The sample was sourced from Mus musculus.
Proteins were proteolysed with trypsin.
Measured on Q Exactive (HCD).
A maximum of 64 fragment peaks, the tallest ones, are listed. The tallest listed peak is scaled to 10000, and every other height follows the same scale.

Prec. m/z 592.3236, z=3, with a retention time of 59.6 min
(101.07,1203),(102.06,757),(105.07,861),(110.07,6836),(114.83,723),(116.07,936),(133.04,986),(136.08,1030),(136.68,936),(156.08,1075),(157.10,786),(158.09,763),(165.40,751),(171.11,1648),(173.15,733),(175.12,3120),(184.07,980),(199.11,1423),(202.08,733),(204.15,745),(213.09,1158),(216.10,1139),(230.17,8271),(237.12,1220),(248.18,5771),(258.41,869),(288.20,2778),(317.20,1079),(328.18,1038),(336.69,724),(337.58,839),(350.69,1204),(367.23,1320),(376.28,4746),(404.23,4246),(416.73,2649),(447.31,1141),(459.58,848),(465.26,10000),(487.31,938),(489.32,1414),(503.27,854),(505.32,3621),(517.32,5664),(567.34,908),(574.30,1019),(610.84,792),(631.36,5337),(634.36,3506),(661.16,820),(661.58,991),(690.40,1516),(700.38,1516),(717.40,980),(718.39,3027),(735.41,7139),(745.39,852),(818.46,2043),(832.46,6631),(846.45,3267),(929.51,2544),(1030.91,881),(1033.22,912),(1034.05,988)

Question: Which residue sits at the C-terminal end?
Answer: Lysine, K.

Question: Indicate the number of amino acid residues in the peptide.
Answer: It contains 12 residues.

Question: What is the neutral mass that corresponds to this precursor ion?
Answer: The m/z less the proton mass (1.00728), all multiplied by 3, is 1773.949 Da.

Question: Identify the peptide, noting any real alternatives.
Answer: [TMT6plex]-SSLNSQPPTEEK[TMT6plex]
Confidence: 99%

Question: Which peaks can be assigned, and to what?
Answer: 101.07 imm. Q, 102.06 imm. E, 171.11 PT-CO internal, 184.07 NS-H2O internal, 199.11 PT internal, 202.08 NS internal, 216.10 SQ internal, 230.17 cleaved tag, 317.20 b1, 376.28 y1, 404.23 b2, 416.73 y5 2+, 465.26 y6 2+, 487.31 y2-H2O, 489.32 a3, 505.32 y2, 517.32 b3, 631.36 b4, 634.36 y3, 690.40 a5, 700.38 b5-H2O, 717.40 y4-H2O, 718.39 b5, 735.41 y4, 818.46 a6, 832.46 y5, 846.45 b6, 929.51 y6

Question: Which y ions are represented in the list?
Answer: y1, y2, y3, y4, y5 and y6.

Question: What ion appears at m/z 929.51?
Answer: m/z 929.51 is assigned as y6, that is, the last 6 residues (PPTEEK), charge 1+.

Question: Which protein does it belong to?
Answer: E3 ubiquitin-protein ligase MYCBP2 (Mycbp2, Q7TPH6), residues 3142 to 3153.

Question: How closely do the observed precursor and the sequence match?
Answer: Calculation gives m/z 592.3244, hence an error of -1.4 ppm.